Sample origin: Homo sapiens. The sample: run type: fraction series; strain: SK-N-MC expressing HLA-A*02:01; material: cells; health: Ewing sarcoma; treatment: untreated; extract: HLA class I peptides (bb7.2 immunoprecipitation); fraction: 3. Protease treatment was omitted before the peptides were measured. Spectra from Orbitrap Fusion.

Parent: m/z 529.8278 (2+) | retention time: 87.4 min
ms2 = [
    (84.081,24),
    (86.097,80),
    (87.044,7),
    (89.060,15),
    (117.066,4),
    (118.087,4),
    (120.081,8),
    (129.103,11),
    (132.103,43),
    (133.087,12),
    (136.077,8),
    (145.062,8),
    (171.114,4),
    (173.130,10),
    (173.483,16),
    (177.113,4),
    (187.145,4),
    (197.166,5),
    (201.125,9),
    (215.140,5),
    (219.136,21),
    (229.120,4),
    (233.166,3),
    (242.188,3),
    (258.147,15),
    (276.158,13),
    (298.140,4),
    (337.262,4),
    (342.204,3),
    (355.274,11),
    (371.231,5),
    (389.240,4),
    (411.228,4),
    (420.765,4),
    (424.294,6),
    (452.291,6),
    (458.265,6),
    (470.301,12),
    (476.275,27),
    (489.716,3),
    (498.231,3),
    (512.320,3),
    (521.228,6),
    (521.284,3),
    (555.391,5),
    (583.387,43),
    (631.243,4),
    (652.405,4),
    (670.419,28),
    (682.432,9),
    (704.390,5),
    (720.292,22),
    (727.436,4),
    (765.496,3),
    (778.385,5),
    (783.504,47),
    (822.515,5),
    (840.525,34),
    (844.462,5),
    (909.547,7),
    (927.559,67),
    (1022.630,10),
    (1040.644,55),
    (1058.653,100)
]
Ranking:
1. KLIDISIGSL (high)
Mods: none | Chemical formula: C48H87N11O15 | Error: +2.6 ppm | Explained intensity: 72% | Bond coverage: 8 of 9 | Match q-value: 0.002 | Protein: Kinase suppressor of Ras 1 (KSR1, Q8IVT5) | Organism: Homo sapiens | Neutral mass: 1057.641 Da | Order taken from the database: K1-L2
Matched peaks: Imm-K-NH3 = 84.081, Imm-L/I = 86.097, internal GS-CO = 117.066, y1 = 132.103, internal GS = 145.062, internal IG = 171.114, y2-H2O = 201.125, y2 = 219.136, internal ID = 229.120, b2 = 242.188, y3-H2O = 258.147, y3 = 276.158, b3-H2O = 337.262, internal LID = 342.204, b3 = 355.274, y4-H2O = 371.231, y4 = 389.240, b8++ = 420.765, b4-H2O = 452.291, y5-H2O = 458.265, b4 = 470.301, y5 = 476.275, a5 = 555.391, b5 = 583.387, b6-H2O = 652.405, b6 = 670.419, y7 = 704.390, b7-H2O = 765.496, b7 = 783.504, b8-H2O = 822.515, b8 = 840.525, b9-H2O = 909.547, b9 = 927.559, precursor = 1058.653